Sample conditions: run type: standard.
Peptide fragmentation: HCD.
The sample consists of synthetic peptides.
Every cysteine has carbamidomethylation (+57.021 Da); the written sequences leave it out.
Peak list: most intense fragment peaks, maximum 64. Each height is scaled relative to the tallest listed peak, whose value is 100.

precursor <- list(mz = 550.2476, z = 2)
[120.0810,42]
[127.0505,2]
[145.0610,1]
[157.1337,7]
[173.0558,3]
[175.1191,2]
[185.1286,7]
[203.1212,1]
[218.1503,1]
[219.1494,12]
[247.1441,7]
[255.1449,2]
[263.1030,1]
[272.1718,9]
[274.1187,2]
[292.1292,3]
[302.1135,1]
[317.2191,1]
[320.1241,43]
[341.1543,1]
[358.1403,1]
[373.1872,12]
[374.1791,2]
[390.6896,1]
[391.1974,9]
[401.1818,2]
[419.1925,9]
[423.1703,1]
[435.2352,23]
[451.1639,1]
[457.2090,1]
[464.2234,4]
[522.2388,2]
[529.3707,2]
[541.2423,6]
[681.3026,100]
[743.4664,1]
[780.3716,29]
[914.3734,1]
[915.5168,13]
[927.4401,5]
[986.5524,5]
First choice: GDFVMDYPR
Match confidence: 99%
Formula: C49H70N12O15S
Residues whose order the peaks leave open: G1-D2, M5-D6
Explained peaks: imm F = 120.0810, a2 = 145.0610, b2 = 173.0558, y1 = 175.1191, int. FV-CO = 219.1494, int. FV = 247.1441, y2-NH3 = 255.1449, int. DF = 263.1030, y2 = 272.1718, a3 = 292.1292, b3-H2O = 302.1135, b3 = 320.1241, y5++ = 341.1543, y6++ = 390.6896, a4 = 391.1974, b4-H2O = 401.1818, b4 = 419.1925, y3 = 435.2352, y7++ = 464.2234, prec-H2O++ = 541.2423, y5 = 681.3026, y6 = 780.3716, y7 = 927.4401